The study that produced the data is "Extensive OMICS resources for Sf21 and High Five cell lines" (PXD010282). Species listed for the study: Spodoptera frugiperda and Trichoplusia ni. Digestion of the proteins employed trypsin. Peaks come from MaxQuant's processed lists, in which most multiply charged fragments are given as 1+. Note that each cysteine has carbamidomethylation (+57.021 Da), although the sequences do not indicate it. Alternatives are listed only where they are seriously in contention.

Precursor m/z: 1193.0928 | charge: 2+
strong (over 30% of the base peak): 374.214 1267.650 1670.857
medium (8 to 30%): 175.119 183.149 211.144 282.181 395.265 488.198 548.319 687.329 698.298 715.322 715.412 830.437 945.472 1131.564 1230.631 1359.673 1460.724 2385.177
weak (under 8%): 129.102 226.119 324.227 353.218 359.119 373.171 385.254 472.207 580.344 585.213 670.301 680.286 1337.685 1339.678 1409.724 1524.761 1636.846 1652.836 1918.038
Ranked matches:
  DKEDNLPLTEVSVDDILDAQR (0.99)
Formula: C100H165N27O40
Calculated monoisotopic mass: 2384.1707 Da
Backbone bonds with an ion: 11 of 20
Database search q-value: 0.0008
Observed mass: 2384.171 Da
Order taken from the database: D1-E3, N5-L6, P7-L8, S12-D14, I16-D18, A19-Q20
Marked peaks: 175.12 = y1 +R; 374.21 = y3 +AQ; 715.41 = y6 +ILD; 830.44 = y7 +D; 1131.56 = y10 +SVD; 1230.63 = y11 +V; 1359.67 = y12 +E; 1460.72 = y13 +T; 1670.86 = y15 +PL; 373.17 = b3 +DKE; 488.20 = b4 +D; 715.32 = b6 +NL; 1652.84 = y15-H2O; 226.12 = b2-H2O; 585.21 = b5-NH3; 698.30 = b6-NH3; 687.33 = a6; 2385.18 = prec; 183.15 = int LP-CO; 211.14 = int LP; 324.23 = int LPL; 359.12 = int EDN; 472.21 = int EDNL